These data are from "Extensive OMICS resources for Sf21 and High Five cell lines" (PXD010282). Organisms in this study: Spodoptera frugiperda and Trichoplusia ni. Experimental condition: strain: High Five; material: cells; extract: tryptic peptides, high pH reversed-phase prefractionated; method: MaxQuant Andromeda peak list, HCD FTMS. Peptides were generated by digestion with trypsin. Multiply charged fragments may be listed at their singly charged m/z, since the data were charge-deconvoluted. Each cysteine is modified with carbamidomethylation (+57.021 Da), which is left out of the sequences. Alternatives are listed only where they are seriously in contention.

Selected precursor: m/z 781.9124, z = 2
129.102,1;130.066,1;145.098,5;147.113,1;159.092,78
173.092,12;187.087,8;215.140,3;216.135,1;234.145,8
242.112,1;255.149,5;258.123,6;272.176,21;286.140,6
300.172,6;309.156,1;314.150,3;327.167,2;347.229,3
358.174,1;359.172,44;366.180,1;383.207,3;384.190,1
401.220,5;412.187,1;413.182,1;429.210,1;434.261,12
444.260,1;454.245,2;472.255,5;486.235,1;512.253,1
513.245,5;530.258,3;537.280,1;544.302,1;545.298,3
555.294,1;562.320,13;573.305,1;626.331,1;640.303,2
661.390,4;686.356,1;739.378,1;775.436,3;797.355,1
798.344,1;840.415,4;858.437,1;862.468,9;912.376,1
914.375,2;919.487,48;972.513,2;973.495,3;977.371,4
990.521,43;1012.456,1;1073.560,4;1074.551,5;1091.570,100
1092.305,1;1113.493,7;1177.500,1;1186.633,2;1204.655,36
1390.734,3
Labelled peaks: 147.113 [y1+ +K], 234.145 [y2+ +S], 347.229 [y3+ +L], 434.261 [y4+ +S], 562.320 [y5+ +Q], 661.390 [y6+ +V], 775.436 [y7+ +N], 862.468 [y8+ +S], 919.487 [y9+ +G], 990.521 [y10+ +A], 1091.570 [y11+ +T], 1204.655 [y12+ +I], 1390.734 [y13+ +W], 173.092 [b2+ +TA], 359.172 [b3+ +W], 472.255 [b4+ +I], 573.305 [b5+ +T], 129.102 [y1-H2O+], 216.135 [y2-H2O+], 545.298 [y5-NH3+], 972.513 [y10-H2O+], 973.495 [y10-NH3+], 1073.560 [y11-H2O+], 1074.551 [y11-NH3+], 537.280 [y11-H2O++], 454.245 [b4-H2O+], 555.294 [b5-H2O+], 626.331 [b6-H2O+], 145.098 [a2+], 444.260 [a4+], 215.140 [int. IT], 258.123 [int. AW], 272.176 [int. WI-CO], 300.172 [int. WI], 358.174 [int. GSNV], 383.207 [int. WIT-H2O], 401.220 [int. WIT], 429.210 [int. SNVQ], 159.092 [imm(W)]
Proposed peptide: TAWITAGSNVQSLSK - high, 99%
PTMs: none; Chemical formula: C68H111N19O23; Calculated mass: 1561.8100 Da; Share of listed intensity explained: 87%; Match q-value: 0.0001; Protein: Uncharacterized protein LOC113498436 isoform X1 (LOC113498436, A0A7E5W1Q2); Location: 120-134; Species: Trichoplusia ni; Observed mass: 1561.810 Da; Stretches of unproven order: T1-A2